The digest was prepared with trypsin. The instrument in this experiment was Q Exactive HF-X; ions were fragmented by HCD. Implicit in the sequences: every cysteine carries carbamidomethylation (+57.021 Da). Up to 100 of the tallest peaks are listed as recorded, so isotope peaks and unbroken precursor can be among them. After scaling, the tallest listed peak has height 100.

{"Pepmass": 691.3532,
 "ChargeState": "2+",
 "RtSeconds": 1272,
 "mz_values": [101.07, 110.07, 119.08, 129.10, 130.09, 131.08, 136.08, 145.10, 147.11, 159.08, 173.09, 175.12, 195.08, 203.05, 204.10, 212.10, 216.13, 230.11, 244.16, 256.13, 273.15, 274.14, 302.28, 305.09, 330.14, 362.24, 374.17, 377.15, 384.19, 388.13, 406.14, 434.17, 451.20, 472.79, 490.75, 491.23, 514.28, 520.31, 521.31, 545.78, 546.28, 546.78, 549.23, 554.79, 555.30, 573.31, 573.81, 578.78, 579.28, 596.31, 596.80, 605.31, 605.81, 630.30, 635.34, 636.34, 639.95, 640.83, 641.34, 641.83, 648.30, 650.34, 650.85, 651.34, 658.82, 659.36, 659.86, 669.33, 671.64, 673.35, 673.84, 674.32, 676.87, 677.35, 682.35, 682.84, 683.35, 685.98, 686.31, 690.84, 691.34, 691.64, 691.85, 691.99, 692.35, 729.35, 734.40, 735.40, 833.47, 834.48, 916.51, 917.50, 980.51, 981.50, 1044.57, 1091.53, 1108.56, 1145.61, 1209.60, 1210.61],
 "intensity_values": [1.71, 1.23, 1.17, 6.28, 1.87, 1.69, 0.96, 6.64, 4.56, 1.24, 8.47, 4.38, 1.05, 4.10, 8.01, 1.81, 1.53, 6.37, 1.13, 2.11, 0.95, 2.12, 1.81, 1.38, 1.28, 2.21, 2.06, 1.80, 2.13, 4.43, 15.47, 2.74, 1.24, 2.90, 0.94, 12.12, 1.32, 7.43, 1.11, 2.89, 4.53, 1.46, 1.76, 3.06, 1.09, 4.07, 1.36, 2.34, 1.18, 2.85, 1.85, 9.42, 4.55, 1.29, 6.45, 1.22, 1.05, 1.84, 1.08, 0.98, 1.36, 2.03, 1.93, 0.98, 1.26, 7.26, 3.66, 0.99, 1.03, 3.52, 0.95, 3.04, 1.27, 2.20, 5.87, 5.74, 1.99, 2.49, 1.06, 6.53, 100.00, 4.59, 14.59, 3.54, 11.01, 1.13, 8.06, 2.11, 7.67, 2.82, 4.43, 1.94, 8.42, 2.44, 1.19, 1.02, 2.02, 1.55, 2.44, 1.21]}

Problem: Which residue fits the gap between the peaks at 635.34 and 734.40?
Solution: Here the gap is 99.06, a match for valine (V) with its residue mass of 99.07.

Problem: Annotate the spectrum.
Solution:
y1: 147.11
y3: 362.24
y5: 520.31
y6: 635.34
y7: 734.40
y8: 833.47
y9: 980.51
y9 2+: 490.75
y10: 1108.56
y10 2+: 554.79
y11: 1209.60
y11 2+: 605.31
y12 2+: 640.83
b2: 173.09
b3: 274.14
b5: 549.23
b6: 648.30
y1-H2O: 129.10
y1-NH3: 130.09
y9-CH4SO: 916.51
y10-CH4SO: 1044.57
y10-NH3: 1091.53
y10-H2O 2+: 545.78
y10-NH3 2+: 546.28
y11-CH4SO 2+: 573.31
y11-H2O 2+: 596.31
b3-H2O: 256.13
b4-H2O: 384.19
b6-H2O: 630.30
b7-H2O: 729.35
a2: 145.10
precursor-CH4SO 2+: 659.36
precursor-H2O 2+: 682.35
precursor-NH3 2+: 682.84
int GT-CO: 131.08
int GT: 159.08
int TQ-H2O: 212.10
int SK: 216.13
int TQ: 230.11
int TQM[+15.9949]: 377.15
Q immonium: 101.07
y5 isotope: 521.31
y10-NH3 2+ isotope: 546.78
y10 2+ isotope: 555.30
y11-CH4SO 2+ isotope: 573.81
y11-H2O 2+ isotope: 596.80
y11 2+ isotope: 605.81
y6 isotope: 636.34
precursor-CH4SO 2+ isotope: 659.86
precursor-NH3 2+ isotope: 683.35
y11 isotope: 1210.61

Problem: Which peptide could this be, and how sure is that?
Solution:
* TATQM[+15.9949]VVDGTSKK [almost certain]

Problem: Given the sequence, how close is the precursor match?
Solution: 0.0 ppm, based on a calculated m/z of 691.3532.

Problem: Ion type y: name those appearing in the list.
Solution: y1, y3, y5, y6, y7, y8, y9, y10, y11 and y12.

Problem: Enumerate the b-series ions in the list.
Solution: b2, b3, b5 and b6.

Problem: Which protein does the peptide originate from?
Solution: Glyceraldehyde-3-phosphate dehydrogenase (GAP, D7FSU9), residues 224 to 236.